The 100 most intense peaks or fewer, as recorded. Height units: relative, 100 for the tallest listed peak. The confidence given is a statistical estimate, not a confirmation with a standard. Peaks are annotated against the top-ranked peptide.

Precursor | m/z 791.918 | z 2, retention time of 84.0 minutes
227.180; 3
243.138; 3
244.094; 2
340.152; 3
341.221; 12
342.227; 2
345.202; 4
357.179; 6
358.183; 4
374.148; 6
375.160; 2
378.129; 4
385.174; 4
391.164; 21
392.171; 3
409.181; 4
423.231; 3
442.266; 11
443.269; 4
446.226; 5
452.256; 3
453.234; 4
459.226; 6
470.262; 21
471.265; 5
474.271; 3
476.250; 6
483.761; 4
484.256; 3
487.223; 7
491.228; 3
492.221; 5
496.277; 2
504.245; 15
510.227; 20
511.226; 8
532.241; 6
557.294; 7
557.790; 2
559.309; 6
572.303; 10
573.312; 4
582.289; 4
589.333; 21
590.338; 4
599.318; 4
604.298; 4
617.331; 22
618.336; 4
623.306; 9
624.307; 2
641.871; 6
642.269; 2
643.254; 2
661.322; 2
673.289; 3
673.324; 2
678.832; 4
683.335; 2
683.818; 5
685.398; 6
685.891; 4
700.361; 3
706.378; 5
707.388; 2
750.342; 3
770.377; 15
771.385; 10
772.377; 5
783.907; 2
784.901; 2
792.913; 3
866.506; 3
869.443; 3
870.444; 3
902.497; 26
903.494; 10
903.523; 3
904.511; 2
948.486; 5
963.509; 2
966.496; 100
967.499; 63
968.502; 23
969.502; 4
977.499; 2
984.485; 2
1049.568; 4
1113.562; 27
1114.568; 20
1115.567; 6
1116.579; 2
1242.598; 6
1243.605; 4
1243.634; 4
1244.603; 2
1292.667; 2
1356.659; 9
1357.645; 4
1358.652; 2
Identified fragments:
b2+ 227.180
internal NE 244.094
b3+ 341.221
b3+ iso1 342.227
internal LNE 357.179
y3-H2O+ 391.164
y3-H2O+ iso1 392.171
y3+ 409.181
a4+ 442.266
a4+ iso1 443.269
y4-CH4SO+ 446.226
b4-H2O+ 452.256
b4-NH3+ 453.234
b4+ 470.262
b4+ iso1 471.265
y8++ 483.761
y4-H2O+ 492.221
internal LNEF 504.245
y4+ 510.227
y4+ iso1 511.226
y9++ 557.294
y5-CH4SO+ 559.309
a5+ 589.333
a5+ iso1 590.338
b5-H2O+ 599.318
b5+ 617.331
b5+ iso1 618.336
y5+ 623.306
y5+ iso1 624.307
y11++ 678.832
y6-CH4SO+ 706.378
y6+ 770.377
y6+ iso1 771.385
y7+ 869.443
y7+ iso1 870.444
y8-CH4SO+ 902.497
y8-CH4SO+ iso1 903.494
y8-H2O+ 948.486
y8+ 966.496
y8+ iso1 967.499
y8+ iso2 968.502
y8+ iso3 969.502
y9-CH4SO+ 1049.568
y9+ 1113.562
y9+ iso1 1114.568
y9+ iso2 1115.567
y9+ iso3 1116.579
y10+ 1242.598
y10+ iso1 1243.605
y10+ iso2 1244.603
y11+ 1356.659
Interpretation: LLNEFPVFITM(+15.99)DK
Reliability: very strong
Mods: oxidation on M11
Calculated mass: 1581.8113 Da
Protein's organism: Homo sapiens
Precursor neutral mass: 1581.821 Da
Specificity: one end was not made by the enzyme

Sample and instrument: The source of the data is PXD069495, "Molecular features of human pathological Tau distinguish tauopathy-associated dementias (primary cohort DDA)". Species: Homo sapiens. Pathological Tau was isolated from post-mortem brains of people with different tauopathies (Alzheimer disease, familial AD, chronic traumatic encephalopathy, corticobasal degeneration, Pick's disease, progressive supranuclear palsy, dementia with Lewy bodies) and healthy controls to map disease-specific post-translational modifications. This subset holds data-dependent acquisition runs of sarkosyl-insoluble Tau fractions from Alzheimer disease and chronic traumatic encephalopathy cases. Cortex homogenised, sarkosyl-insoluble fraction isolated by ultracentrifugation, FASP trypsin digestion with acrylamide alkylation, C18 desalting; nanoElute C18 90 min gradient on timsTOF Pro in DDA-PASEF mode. Recorded for this sample: material: cerebral cortex; clinical group: chronic traumatic encephalopathy; extract: sarkosyl-insoluble fraction. Digestion was done with trypsin. Source instrument: timsTOF Pro.